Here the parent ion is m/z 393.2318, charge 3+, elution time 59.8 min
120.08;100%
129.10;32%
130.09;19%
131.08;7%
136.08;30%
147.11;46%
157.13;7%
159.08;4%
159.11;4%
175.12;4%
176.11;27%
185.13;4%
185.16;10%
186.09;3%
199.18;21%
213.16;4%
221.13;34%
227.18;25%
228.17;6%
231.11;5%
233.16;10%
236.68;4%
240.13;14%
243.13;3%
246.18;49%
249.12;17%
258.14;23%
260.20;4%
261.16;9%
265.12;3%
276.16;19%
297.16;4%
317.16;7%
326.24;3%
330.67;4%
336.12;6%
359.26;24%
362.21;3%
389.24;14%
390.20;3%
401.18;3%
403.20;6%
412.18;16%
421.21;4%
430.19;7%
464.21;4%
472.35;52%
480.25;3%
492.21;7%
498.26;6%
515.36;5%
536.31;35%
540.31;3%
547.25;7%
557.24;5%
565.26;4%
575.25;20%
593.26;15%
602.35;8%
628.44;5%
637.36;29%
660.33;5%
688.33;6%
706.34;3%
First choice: EKGDYILIVK (0.99)
Elemental formula: C55H92N12O16
From protein: Filamin-C (FLNC, Q14315)
Taxon: Homo sapiens
Interpreted peaks:
- 129.10: y1-H2O
- 130.09: y1-NH3
- 136.08: Imm-Y
- 147.11: y1
- 228.17: y2-H2O
- 236.68: y4^2
- 240.13: b2-H2O
- 246.18: y2
- 258.14: b2
- 297.16: b3-H2O
- 326.24: internal LIV
- 336.12: internal GDY
- 359.26: y3
- 412.18: b4-H2O
- 430.19: b4
- 464.21: internal KGDY
- 472.35: y4
- 565.26: a5
- 575.25: b5-H2O
- 593.26: b5
- 688.33: b6-H2O
- 706.34: b6

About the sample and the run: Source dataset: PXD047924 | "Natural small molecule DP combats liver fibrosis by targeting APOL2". Organism of origin: Homo sapiens. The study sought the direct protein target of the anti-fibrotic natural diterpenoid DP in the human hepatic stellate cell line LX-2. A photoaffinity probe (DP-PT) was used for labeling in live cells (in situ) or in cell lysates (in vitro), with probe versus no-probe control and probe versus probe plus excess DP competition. Conditions of this sample: strain: LX-2; material: hepatic stellate cell lysate (in vitro labeling); comparison: 10 µM DP-PT probe versus 10 µM DP-PT probe plus 50 µM DP. Cleavage enzyme: trypsin. Note that the data were acquired on Q Exactive with HCD fragmentation.